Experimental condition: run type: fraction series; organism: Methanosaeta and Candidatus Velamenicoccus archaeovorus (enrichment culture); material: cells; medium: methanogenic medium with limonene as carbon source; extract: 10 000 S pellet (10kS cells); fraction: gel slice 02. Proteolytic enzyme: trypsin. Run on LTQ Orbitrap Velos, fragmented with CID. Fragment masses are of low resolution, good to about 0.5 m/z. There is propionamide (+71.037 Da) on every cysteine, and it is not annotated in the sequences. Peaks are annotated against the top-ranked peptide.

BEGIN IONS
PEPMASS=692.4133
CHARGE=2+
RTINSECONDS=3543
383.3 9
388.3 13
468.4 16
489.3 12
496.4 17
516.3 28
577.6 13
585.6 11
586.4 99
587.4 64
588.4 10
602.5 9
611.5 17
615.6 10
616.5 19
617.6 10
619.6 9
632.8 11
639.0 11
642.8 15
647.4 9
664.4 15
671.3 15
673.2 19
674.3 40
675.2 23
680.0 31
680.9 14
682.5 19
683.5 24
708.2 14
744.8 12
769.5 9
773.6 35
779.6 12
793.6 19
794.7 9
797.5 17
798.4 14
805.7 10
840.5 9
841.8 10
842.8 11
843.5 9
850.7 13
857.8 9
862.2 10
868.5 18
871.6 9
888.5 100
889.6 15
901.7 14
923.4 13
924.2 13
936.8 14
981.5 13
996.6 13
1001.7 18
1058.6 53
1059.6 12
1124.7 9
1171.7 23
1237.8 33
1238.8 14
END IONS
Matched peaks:
- 888.5: y(8)
- 586.4: y(11)^2
- 1058.6: y(10)
- 773.6: y(7)
- 1237.8: b(12)
- 516.3: y(4)
- 683.5: parent-H2O^2
- 1171.7: y(11)
- 1001.7: y(9)
- 868.5: b(9)
- 611.5: b(6)
- 797.5: b(8)
- 496.4: b(5)
- 468.4: a(5)
- 889.6: y(8) 13C
- 1238.8: b(12) 13C
- 996.6: b(10)
- 388.3: y(3)
- 779.6: b(8)-H2O
- 1059.6: y(10) 13C
- 383.3: b(4)
- 769.5: a(8)
- 1124.7: b(11)
Suggested sequence: VLLGLDSVAQQIK, confident
PTMs: none; Molecular formula: C62H110N16O19; Calculated mass: 1382.8133 Da; Mass error: -0.9 ppm; Cleavages seen: 10 of 12; Measured neutral mass: 1382.812 Da; Order not fixed by the main ion series: V1-L2, S7-V8